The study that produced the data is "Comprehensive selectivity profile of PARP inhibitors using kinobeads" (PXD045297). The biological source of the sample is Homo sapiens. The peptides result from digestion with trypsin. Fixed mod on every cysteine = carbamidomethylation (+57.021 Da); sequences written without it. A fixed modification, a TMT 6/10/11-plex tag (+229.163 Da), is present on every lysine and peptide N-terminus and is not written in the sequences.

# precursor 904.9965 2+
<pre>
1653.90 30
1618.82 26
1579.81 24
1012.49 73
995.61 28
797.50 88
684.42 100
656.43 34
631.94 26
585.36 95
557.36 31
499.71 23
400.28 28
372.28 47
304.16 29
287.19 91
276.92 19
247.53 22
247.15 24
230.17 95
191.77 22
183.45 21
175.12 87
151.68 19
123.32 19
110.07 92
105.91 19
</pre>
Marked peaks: y1 +R (175.12); y2 +E (304.16); y8 (1012.49); b1 +G (287.19); b2 +I (400.28); b4 +GQ (585.36); b5 +V (684.42); b6 +L (797.50); b8 +PT (995.61); a2 (372.28); a4 (557.36); a5 (656.43); imm(H) (110.07); cleaved tag (230.17)
Top candidate: GIGQVLPTHLMEER
Confidence in the match: 0.99
Modified residues: only the fixed ones
Chemical formula: C76[13C]4H134N21[15N]O23S
Precursor error: -1.8 ppm
Bond coverage: 8 of 13
Source protein: Focal adhesion kinase 1 (PTK2, Q05397)
Species: Homo sapiens
Observed mass: 1807.978 Da